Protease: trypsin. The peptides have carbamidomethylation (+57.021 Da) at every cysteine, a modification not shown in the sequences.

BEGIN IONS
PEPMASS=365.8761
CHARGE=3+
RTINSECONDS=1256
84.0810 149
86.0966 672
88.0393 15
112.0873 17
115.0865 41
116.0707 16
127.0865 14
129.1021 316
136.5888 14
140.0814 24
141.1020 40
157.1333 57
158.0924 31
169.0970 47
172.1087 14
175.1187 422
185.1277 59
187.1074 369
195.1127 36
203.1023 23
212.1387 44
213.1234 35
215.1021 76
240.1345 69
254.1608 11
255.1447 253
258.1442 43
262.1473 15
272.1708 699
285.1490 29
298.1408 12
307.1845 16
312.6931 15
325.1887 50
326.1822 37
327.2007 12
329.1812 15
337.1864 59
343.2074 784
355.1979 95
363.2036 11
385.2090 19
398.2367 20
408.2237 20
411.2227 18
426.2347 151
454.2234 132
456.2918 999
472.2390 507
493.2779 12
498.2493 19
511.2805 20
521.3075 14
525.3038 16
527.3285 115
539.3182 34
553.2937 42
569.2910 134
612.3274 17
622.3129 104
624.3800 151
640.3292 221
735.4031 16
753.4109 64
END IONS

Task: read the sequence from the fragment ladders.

For precursor m/z 365.8761 and charge 3+: neutral mass 1094.606 Da.

y series | from C-terminus | start H2O + H+ (19.018):
y1 175.1187: +156.1009 = R
y2 272.1708: +97.0521 = P
y3 343.2074: +71.0366 = A
y4 456.2918: +113.0844 = L/I
y5 527.3285: +71.0367 = A
y6 624.3800: +97.0515 = P
From the last y ion up to MH+: 471.23 = an open gap

Reading from the N-terminal end, the b series starts at a proton (1.007):
b2 215.1021: +214.0948 = a gap, perhaps D + V
b4 472.2390: +257.1369 = a gap, perhaps E + K, or R + T
b5 569.2910: +97.0520 = P
b6 640.3292: +71.0382 = A
b7 753.4109: +113.0817 = L/I
Difference between MH+ less water and the last b ion: 324.19 = an open gap

Reading, N- to C-terminus: (214.0948 Da)(257.1369 Da)PALAPR (unresolved stretches are given as masses). Leu and Ile weigh the same, so both are written L.

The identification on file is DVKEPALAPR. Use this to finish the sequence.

DV weighs 214.095, for the gap of 214.0948.
KE weighs 257.138, for the gap of 257.1369.
Whole peptide: calculated 1094.608 Da, measured 1094.606.

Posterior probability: 0.99
Labelled peaks: [(175.1187, "y1"), (272.1708, "y2"), (136.5888, "y2 2+"), (343.2074, "y3"), (172.1087, "y3 2+"), (456.2918, "y4"), (527.3285, "y5"), (624.3800, "y6"), (312.6931, "y6 2+"), (215.1021, "b2"), (472.2390, "b4"), (569.2910, "b5"), (285.1490, "b5 2+"), (640.3292, "b6"), (753.4109, "b7"), (158.0924, "y1-NH3"), (254.1608, "y2-H2O"), (255.1447, "y2-NH3"), (326.1822, "y3-NH3"), (325.1887, "b3-H2O"), (454.2234, "b4-H2O"), (622.3129, "b6-H2O"), (735.4031, "b7-H2O"), (88.0393, "a1"), (187.1074, "a2"), (141.1020, "int PA-CO"), (157.1333, "int AL-CO"), (169.0970, "int PA"), (185.1277, "int AL"), (240.1345, "int KE-H2O"), (258.1442, "int KE"), (298.1408, "int EPA"), (337.1864, "int KEP-H2O"), (355.1979, "int KEP"), (411.2227, "int EPAL"), (426.2347, "int KEPA"), (84.0810, "K-NH3 immonium"), (86.0966, "L/I immonium"), (112.0873, "R-NH3 immonium")]